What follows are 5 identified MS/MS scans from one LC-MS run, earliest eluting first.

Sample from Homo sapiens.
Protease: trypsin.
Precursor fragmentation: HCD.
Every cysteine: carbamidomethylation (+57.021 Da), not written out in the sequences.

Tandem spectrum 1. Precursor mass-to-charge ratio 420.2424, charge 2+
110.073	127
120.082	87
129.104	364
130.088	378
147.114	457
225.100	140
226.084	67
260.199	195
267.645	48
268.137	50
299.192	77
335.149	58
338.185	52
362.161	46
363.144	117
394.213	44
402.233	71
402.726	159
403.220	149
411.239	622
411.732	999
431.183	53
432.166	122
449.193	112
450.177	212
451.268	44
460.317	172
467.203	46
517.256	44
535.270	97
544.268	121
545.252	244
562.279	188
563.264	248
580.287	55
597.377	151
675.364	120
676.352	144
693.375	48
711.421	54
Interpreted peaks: 110.073 = Imm-H; 129.104 = y1-H2O; 130.088 = y1-NH3; 147.114 = y1; 225.100 = b2-H2O; 226.084 = b2-NH3; 260.199 = y2; 299.192 = y5²⁺; 338.185 = b6-H2O²⁺; 362.161 = b3-H2O; 363.144 = b3-NH3; 411.239 = p-H2O²⁺; 411.732 = p-NH3²⁺; 449.193 = b4-H2O; 450.177 = b4-NH3; 451.268 = int(HSIL); 460.317 = y4; 467.203 = b4; 562.279 = b5-H2O; 563.264 = b5-NH3; 580.287 = b5; 597.377 = y5; 675.364 = b6-H2O; 676.352 = b6-NH3; 693.375 = b6; 711.421 = y6
Rank 1: QNHSILK (99%)
Theoretical neutral mass: 838.4661 Da
Protein match: BAG family molecular chaperone regulator 5 (BAG5, Q9UL15)
Location: 272-278
Order not shown by the fragments: none

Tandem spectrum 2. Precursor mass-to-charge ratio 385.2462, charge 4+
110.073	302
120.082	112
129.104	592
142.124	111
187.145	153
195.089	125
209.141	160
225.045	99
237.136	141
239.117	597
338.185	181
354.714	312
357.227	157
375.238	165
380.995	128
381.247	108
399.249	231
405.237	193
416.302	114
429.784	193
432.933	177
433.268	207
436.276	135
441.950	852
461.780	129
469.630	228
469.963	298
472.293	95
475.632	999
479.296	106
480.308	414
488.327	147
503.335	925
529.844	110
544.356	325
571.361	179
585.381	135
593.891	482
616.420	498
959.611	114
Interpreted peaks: 110.073 = Imm-H; 129.104 = y1-H2O; 187.145 = a2; 209.141 = int(HV-CO); 237.136 = int(HV); 239.117 = int(TH); 338.185 = int(THV); 357.227 = int(SLR); 380.995 = p-NH3⁴⁺; 381.247 = p-NH3⁴⁺ iso1; 416.302 = y3; 429.784 = y8²⁺; 441.950 = y12³⁺; 461.780 = b9²⁺; 475.632 = y13³⁺; 480.308 = y9²⁺; 503.335 = y4; 544.356 = y10²⁺; 585.381 = y11-NH3²⁺; 593.891 = y11²⁺; 616.420 = y5; 959.611 = y9
Rank 1: LTHVKTGGKISLRK (99%)
Theoretical neutral mass: 1536.9464 Da
Protein match: BAG family molecular chaperone regulator 5 (BAG5, Q9UL15)
Location: 134-147
Order not shown by the fragments: G7-K9, L12-K14

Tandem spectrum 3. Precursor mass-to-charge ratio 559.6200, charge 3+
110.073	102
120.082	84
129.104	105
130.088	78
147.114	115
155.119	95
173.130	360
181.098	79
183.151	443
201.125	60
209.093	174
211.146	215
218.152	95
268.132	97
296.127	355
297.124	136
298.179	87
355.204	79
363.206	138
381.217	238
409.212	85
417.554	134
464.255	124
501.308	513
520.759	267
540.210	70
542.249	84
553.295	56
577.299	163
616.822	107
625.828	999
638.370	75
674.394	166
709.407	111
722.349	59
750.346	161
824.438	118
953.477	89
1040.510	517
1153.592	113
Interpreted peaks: 110.073 = Imm-H; 129.104 = y1-H2O; 130.088 = y1-NH3; 147.114 = y1; 183.151 = int(LP-CO); 201.125 = y2-NH3; 209.093 = b2-H2O; 211.146 = int(LP); 218.152 = y2; 296.127 = b3-H2O; 298.179 = int(PSL); 355.204 = y7²⁺; 409.212 = b4-H2O; 501.308 = y5; 520.759 = y10²⁺; 542.249 = int(PLSED); 577.299 = y11²⁺; 616.822 = y12-H2O²⁺; 625.828 = y12²⁺; 638.370 = y6; 709.407 = y7; 824.438 = y8; 953.477 = y9; 1040.510 = y10; 1153.592 = y11
Rank 1: Q[+0.9840]PSLPLSEDAHPSVAK (85%); alternatively another sequence or form (15%)
Theoretical neutral mass: 1675.8417 Da
Protein match: BAG family molecular chaperone regulator 5 (BAG5, Q9UL15)
Location: 170-185
Order not shown by the fragments: Q1-L4, P12-V14

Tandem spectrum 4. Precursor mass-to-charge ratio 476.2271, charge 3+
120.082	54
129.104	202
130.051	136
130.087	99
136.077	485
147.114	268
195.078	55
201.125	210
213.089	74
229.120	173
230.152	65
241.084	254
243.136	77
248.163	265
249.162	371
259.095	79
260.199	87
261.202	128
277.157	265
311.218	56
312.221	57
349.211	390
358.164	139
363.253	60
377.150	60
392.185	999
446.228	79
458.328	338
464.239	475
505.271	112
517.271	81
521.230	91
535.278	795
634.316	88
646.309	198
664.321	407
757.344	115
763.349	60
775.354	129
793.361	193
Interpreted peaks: 129.104 = y1-H2O; 130.087 = y1-NH3; 136.077 = Imm-Y; 147.114 = y1; 201.125 = int(LD-CO); 229.120 = int(LD); 230.152 = y2-H2O; 241.084 = int(EE-H2O); 243.136 = int(LE); 248.163 = y2; 249.162 = a2; 259.095 = int(EE); 277.157 = b2; 349.211 = y3; 358.164 = int(DLE); 392.185 = b3; 446.228 = y4-H2O; 464.239 = y4; 505.271 = b4; 517.271 = y5-H2O; 535.278 = y5; 634.316 = b5; 646.309 = y6-H2O; 664.321 = y6; 775.354 = y7-H2O; 793.361 = y7
Rank 1: YLDLEEEADTTK (99%)
Theoretical neutral mass: 1425.6511 Da
Protein match: BAG family molecular chaperone regulator 5 (BAG5, Q9UL15)
Location: 255-266
Order not shown by the fragments: Y1-L2

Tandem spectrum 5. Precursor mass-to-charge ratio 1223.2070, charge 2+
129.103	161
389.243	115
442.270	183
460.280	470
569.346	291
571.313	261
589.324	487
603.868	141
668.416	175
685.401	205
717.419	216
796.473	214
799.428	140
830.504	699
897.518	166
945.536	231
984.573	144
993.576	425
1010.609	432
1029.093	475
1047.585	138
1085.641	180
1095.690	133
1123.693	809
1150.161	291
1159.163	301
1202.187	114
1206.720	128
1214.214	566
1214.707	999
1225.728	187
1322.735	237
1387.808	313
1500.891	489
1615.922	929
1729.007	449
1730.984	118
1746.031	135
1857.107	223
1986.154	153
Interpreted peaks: 129.103 = y1-H2O; 389.243 = y3; 442.270 = y4-H2O; 460.280 = y4; 569.346 = b5; 571.313 = y5-H2O; 589.324 = y5; 603.868 = b11-H2O²⁺; 668.416 = b6; 685.401 = b12-H2O²⁺; 717.419 = y6; 796.473 = b7; 830.504 = y7; 897.518 = b8; 945.536 = y8; 984.573 = b17-H2O²⁺; 993.576 = b17²⁺; 1010.609 = b9; 1029.093 = b18²⁺; 1085.641 = b19²⁺; 1123.693 = b10; 1150.161 = b20²⁺; 1214.214 = p-H2O²⁺; 1214.707 = p-NH3²⁺; 1322.735 = y11; 1387.808 = b12; 1500.891 = b13; 1615.922 = b14; 1729.007 = b15; 1857.107 = b16; 1986.154 = b17
Rank 1: RAVIEVQTLITYIDLKEALEK (99%)
Theoretical neutral mass: 2444.3890 Da
Protein match: BAG family molecular chaperone regulator 5 (BAG5, Q9UL15)
Location: 334-354
Order not shown by the fragments: R1-E5, T11-Y12